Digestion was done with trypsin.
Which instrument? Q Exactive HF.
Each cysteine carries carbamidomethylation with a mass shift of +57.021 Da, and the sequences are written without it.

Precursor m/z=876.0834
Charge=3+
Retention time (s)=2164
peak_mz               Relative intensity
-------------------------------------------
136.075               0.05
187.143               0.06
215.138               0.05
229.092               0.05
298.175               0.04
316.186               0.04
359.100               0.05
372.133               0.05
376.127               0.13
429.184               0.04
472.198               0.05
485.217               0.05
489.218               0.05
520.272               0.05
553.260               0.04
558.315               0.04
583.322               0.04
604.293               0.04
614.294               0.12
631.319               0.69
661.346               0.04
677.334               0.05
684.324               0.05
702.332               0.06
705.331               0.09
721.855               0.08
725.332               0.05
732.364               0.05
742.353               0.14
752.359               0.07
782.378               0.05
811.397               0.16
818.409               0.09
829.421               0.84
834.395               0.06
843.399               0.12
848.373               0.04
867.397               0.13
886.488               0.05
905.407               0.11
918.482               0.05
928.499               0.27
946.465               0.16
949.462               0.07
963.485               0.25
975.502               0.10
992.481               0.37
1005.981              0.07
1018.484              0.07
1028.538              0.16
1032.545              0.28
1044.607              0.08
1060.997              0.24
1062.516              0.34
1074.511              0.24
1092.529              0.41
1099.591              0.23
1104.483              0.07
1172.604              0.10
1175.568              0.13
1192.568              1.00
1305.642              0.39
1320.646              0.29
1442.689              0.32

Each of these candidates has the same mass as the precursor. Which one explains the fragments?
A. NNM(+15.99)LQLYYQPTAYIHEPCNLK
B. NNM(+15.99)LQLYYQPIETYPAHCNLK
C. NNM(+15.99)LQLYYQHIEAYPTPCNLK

Option C, NNM(+15.99)LQLYYQHIEAYPTPCNLK.

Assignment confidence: near certain, 99%
Matched peaks: {"136.075": "imm. Y", "229.092": "b2", "359.100": "b3-NH3", "372.133": "PCN internal", "376.127": "b3", "429.184": "YQH internal", "485.217": "PCNL internal", "489.218": "b4", "614.294": "y5-NH3", "631.319": "y5", "721.855": "y12²⁺", "732.364": "y6", "811.397": "y7-H2O", "829.421": "y7", "992.481": "y8", "1060.997": "y17-NH3²⁺", "1192.568": "y10", "1305.642": "y11", "1442.689": "y12"}